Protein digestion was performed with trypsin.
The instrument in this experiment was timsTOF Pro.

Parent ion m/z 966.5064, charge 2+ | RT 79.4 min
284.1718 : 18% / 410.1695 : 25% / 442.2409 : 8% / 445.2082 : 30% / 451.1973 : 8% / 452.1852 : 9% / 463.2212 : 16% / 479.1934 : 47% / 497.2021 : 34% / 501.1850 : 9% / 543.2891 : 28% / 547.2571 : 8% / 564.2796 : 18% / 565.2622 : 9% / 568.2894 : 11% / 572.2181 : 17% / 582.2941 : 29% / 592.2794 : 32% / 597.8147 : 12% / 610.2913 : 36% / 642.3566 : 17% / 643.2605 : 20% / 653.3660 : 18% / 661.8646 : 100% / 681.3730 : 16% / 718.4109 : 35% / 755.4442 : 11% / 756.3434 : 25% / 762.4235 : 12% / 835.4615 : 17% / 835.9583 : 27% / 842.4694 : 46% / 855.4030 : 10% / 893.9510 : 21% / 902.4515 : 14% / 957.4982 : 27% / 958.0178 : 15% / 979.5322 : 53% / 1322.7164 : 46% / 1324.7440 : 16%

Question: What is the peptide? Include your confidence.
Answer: FDFSLPFVHSIVTSAHK (99%)

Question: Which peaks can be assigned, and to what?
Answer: 284.1718 y2; 442.2409 y4; 543.2891 y5; 642.3566 y6; 755.4442 y7; 842.4694 y8; 979.5322 y9; 1322.7164 y12; 661.8646 y12++; 718.4109 y13++; 835.4615 y15++; 410.1695 b3; 497.2021 b4; 610.2913 b5; 479.1934 b4-H2O; 592.2794 b5-H2O; 582.2941 a5; 957.4982 parent-H2O++; 463.2212 internal DFSL; 568.2894 internal PFVHS; 681.3730 internal PFVHSI; 835.9583 y15++ iso1

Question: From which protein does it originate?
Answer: Histidine decarboxylase (EDS130_LOCUS44128, A0A815SFA2, Adineta ricciae), residues 348 to 364.

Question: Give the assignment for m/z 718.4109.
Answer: The annotation at m/z 718.4109 is y13++, which stands for the last 13 residues (LPFVHSIVTSAHK), charge 2+.